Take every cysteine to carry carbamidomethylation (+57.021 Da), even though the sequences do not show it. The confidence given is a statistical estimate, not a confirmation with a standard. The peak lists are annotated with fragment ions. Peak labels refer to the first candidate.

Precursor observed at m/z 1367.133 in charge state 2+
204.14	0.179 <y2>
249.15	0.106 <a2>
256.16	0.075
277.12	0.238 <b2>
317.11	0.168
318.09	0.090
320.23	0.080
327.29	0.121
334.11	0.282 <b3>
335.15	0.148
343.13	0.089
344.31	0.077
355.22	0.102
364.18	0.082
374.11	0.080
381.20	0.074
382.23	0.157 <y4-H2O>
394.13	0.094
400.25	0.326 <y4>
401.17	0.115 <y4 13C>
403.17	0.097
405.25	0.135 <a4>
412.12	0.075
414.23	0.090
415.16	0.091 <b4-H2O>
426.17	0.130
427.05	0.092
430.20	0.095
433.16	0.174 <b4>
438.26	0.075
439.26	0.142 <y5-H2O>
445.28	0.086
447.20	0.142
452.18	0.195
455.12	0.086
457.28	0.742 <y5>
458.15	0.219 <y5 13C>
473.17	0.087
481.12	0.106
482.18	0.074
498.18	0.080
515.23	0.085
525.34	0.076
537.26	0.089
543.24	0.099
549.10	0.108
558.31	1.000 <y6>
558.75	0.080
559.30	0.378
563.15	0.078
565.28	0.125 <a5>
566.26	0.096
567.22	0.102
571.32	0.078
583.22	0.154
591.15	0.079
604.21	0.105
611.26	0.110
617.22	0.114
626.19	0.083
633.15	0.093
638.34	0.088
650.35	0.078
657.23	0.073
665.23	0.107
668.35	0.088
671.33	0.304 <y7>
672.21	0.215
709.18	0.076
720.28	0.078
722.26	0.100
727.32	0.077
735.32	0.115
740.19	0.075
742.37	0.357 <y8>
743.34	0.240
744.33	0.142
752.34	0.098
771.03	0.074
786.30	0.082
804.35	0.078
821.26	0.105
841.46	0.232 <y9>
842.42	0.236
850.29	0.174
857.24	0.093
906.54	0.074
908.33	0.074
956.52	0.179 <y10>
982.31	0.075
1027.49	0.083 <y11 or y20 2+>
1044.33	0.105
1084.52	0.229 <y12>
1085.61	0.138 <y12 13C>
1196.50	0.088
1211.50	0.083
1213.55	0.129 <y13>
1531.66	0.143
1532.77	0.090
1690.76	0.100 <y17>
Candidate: IYGVCSSYLCGMEEGADVAITGPVGK (confidence 0.99)
Calculated monoisotopic mass: 2732.2496 Da | Bond coverage: 14 of 25 | Protein: Ferredoxin--NADP reductase (Tery_3658, Q10YF4) | Location: 217-242 | Measured neutral mass: 2732.251 Da | Order not shown by the fragments: I1-Y2, C5-L9, C10-E13, G15-A16, P23-V24, G25-K26

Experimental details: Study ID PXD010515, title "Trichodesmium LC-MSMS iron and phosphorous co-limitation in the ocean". Derived from Trichodesmium erythraeum IMS101. Sample conditions: strain: IMS101. Enzymatic digestion was performed using trypsin. Instrument used: Orbitrap Fusion. Fragment tolerance: 0.5 m/z.